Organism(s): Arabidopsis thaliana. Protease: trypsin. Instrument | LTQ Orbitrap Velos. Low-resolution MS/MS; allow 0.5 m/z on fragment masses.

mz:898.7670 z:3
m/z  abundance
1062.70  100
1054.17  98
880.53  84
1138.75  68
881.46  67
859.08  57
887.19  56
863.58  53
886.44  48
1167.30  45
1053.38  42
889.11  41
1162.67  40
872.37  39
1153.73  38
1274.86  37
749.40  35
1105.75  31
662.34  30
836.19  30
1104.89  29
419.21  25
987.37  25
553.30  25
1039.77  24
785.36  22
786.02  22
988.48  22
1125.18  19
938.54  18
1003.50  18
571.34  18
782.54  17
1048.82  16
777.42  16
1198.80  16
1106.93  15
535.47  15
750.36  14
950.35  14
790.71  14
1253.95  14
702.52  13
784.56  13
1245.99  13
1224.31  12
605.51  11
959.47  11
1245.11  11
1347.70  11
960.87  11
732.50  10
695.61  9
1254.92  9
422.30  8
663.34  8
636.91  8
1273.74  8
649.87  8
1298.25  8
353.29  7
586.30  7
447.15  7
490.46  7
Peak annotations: 353.29 (b4-H2O) | 419.21 (y4) | 553.30 (b6-H2O) | 571.34 (b6) | 605.51 (y5) | 662.34 (y6) | 663.34 (y6 iso1) | 702.52 (b15++) | 777.42 (y7) | 959.47 (b19++) | 1003.50 (y9) | 1062.70 (y20++) | 1138.75 (b22++) | 1162.67 (y22++) | 1167.30 (b23++) | 1224.31 (b24++) | 1273.74 (y11-H2O) | 1274.86 (b25++) | 1298.25 (y25++)
Putative IDs:
1. VASISLPTSC[Carbamidomethyl]ASAGTQC[Carbamidomethyl]LIS[Formyl]GWGNTK - 0.35
2. anything else - 0.65
Observed mass: 2693.279 Da